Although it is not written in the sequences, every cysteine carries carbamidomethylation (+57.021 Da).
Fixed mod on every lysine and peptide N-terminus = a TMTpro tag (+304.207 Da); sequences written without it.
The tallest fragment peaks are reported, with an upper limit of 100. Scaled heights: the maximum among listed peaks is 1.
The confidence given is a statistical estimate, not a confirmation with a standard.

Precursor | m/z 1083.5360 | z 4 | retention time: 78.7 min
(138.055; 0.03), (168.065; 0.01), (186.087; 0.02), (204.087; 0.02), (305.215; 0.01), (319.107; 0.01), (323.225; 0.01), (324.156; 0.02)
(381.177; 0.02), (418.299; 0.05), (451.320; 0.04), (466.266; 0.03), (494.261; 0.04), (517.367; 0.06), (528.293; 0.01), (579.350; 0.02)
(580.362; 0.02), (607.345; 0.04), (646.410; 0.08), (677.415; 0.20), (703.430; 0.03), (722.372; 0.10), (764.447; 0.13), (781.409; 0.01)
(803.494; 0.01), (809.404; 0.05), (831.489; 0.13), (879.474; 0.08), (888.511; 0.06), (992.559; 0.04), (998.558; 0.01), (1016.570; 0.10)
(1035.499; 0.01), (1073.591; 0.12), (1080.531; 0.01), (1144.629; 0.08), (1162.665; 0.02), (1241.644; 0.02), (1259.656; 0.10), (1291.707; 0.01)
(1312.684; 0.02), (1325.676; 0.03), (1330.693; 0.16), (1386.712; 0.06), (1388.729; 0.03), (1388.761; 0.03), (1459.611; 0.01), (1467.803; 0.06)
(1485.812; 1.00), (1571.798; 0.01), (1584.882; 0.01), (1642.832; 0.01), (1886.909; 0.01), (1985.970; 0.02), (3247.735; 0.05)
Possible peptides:
1) IVEGQGQGADAGPSADEVNNNTCSAVPPEGLLDSPEK 99%
Formula: C169[13C]14H294N46[15N]4O68S | Error: -0.2 ppm | Explained intensity: 85% | Backbone bonds with an ion: 26 of 36 | Organism: Rattus norvegicus
Fragment ions:
y1 +K 451.32
y2 +E 580.36
y3 +P 677.42
y4 +S 764.45
y5 +D 879.47
y6 +L 992.56
y8 +GL 1162.67
y9 +E 1291.71
y10 +P 1388.76
y11 +P 1485.81
y12 +V 1584.88
b1 +I 418.30
b2 +V 517.37
b3 +E 646.41
b4 +G 703.43
b5 +Q 831.49
b6 +G 888.51
b7 +Q 1016.57
b8 +G 1073.59
b9 +A 1144.63
b10 +D 1259.66
b11 +A 1330.69
b14 +GPS 1571.80
b15 +A 1642.83
b17 +DE 1886.91
b18 +V 1985.97
y11-H2O 1467.80
b7-H2O 998.56
b10-H2O 1241.64
b11-H2O 1312.68
a5 803.49
internal GQ 186.09
internal CSA 319.11
internal PPE 324.16
internal PPEG 381.18
internal PPEGL 494.26
internal PPEGLL 607.35
whole tag 305.22

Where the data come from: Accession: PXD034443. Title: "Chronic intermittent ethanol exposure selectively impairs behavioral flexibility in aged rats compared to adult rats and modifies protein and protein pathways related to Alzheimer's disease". Species of origin: Rattus norvegicus. The sample: material: hippocampus; time: aged (70 weeks old at start); tmt mix: ethanol gavage and water gavage rats; fraction: 12. Protein digestion was performed with trypsin. Measurements were performed with Q Exactive HF as the instrument.